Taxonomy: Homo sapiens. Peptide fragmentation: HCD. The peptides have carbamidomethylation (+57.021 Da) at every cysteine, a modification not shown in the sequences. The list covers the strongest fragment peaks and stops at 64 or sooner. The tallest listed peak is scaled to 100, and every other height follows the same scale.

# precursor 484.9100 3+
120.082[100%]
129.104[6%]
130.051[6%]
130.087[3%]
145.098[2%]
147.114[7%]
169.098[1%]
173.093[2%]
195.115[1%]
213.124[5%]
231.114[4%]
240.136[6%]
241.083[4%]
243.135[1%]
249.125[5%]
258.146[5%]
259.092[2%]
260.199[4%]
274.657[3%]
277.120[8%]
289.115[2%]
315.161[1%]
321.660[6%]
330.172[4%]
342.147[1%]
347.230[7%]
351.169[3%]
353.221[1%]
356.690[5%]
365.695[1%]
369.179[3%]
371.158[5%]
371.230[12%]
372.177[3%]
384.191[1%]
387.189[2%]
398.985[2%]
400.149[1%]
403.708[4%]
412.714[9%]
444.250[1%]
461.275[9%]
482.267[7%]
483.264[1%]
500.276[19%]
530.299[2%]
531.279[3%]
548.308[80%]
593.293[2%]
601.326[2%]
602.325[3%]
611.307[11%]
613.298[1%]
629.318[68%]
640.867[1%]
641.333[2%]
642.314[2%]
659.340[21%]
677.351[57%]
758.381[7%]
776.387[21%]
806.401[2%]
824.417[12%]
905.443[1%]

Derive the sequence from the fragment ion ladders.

Precursor m/z 484.9100 at 3+ works out to 1451.708 Da neutral mass.

y series, C-terminal residue first, counted from water plus a proton (19.018):
y1 147.114: +128.096 = K
y2 260.199: +113.085 = L/I
y3 347.230: +87.031 = S
y4 461.275: +114.045 = N
y5 548.308: +87.033 = S
y6 677.351: +129.043 = E
y7 824.417: +147.066 = F
Gap from the last y ion to MH+: 628.30 = residues left unassigned

b ladder (N-terminus first), start = proton (1.007):
b2 258.146: +257.139 = perhaps E + K, or R + T (order unknown)
b3 371.230: +113.084 = L/I
b4 500.276: +129.046 = E
b5 629.318: +129.042 = E
b6 776.387: +147.069 = F

From these steps alone: [257.139 Da]LEEFESNSLK. L = Leu or Ile.

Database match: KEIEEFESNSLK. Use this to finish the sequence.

257.139 = KE (calculated 257.138)
The whole peptide comes to 1451.714 Da, against 1451.708 measured.

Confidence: 0.90
Peak annotations: F immonium = 120.08, y1-H2O = 129.10, y1-NH3 = 130.09, y1 = 147.11, b2-H2O = 240.14, int. EE-H2O = 241.08, int. EI = 243.14, int. EF-CO = 249.13, b2 = 258.15, int. EE = 259.09, y2 = 260.20, y5^2 = 274.66, int. EF = 277.12, int. SNS = 289.12, b5^2 = 315.16, y6-H2O^2 = 330.17, y3 = 347.23, b3-H2O = 353.22, b3 = 371.23, int. EIE = 372.18, y7-H2O^2 = 403.71, y7^2 = 412.71, y4-NH3 = 444.25, y4 = 461.28, b4-H2O = 482.27, b4 = 500.28, y5-H2O = 530.30, y5-NH3 = 531.28, y5 = 548.31, a5 = 601.33, b5-H2O = 611.31, b5 = 629.32, y6-H2O = 659.34, y6 = 677.35, b6-H2O = 758.38, b6 = 776.39, y7 = 824.42